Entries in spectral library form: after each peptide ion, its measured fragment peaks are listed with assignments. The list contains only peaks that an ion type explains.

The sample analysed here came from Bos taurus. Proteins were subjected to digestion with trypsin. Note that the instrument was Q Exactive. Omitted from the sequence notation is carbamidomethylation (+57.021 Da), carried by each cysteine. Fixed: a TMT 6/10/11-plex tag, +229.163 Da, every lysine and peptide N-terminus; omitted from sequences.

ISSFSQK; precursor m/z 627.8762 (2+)
120.080 5 Imm-F
230.170 100 intact tag
315.259 15 a1
343.254 18 b1
376.275 26 y1
430.287 7 b2
487.309 4 y2-17
504.333 6 y2
517.319 5 b3
591.363 8 y3
618.865 6 p-18^2
636.391 3 a4
664.387 4 b4
738.432 5 y4
751.418 3 b5
825.465 6 y5
879.471 4 b6
912.498 17 y6
Conf.: 0.99

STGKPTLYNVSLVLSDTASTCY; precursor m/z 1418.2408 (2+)
133.043 14 Imm-C(cam)
230.170 55 intact tag
262.085 27 internal TC
300.191 7 internal VSL
317.202 9 b1
342.112 40 y2
418.248 8 b2
443.160 15 y3
794.960 41 b11-18^2
803.963 100 b11^2
832.528 56 b4
851.500 40 b12-18^2
860.506 64 b12^2
910.039 85 b13^2
966.585 31 b14^2
1010.090 8 b15^2
1030.621 11 b6
1067.613 27 b16^2
1109.621 9 b17-17^2
1118.138 14 b17^2
1143.718 17 b7
1145.135 8 b18-17^2
1153.639 9 b18^2
1188.658 8 b19-17^2
1238.673 7 b20-18^2
1306.769 17 b8
1420.814 21 b9
1519.894 23 b10
1606.927 18 b11
1719.994 15 b12
1819.081 17 b13
Conf.: 0.99

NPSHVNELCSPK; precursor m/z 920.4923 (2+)
110.071 29 Imm-H
133.043 12 Imm-C(cam)
230.170 100 intact tag
316.219 15 a1
322.150 8 internal PSH
344.213 82 b1
376.275 24 y1
441.266 6 b2
473.328 73 y2
504.259 8 b7^2
528.298 18 b3
560.359 17 y3
637.361 13 a4
665.356 26 b4
720.389 24 y4
748.888 20 y11^2
764.431 18 b5
833.472 18 y5
878.467 8 b6
911.482 11 p-18^2
911.982 22 p-17^2
962.508 6 y6
1007.505 13 b7
1076.560 32 y7
1120.590 9 b8
1175.635 10 y8
1367.657 7 b10
Conf.: 0.99

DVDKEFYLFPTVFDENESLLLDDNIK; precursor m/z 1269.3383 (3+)
120.081 22 Imm-F
136.076 8 Imm-Y
181.097 10 internal PT-18
199.107 12 internal PT
230.170 52 intact tag
280.166 8 internal PTV-18
298.176 9 internal PTV
345.197 14 b1
376.275 57 y1
489.358 18 y2
523.301 8 b5^2
523.801 8 b5^2+i
559.293 23 b3
596.833 26 b6^2
603.402 39 y3
678.367 58 b7^2
718.428 34 y4
734.907 100 b8^2
808.444 79 b9^2
833.458 36 y5
898.479 11 b11-18^2
898.983 14 b11-17^2
907.500 15 b11^2
946.544 40 y6
948.528 11 b12-17^2
957.026 11 b12^2
1045.585 9 b5
1059.625 30 y7
1088.069 13 b14^2
1172.696 12 y8
1192.664 15 b6
1259.729 23 y9
1263.646 8 p-17^3
1355.727 19 b7
1365.171 9 b19-18^2
1468.799 29 b8
1614.827 8 y12-17
1615.866 31 b9
1746.863 8 y13
Conf.: 0.99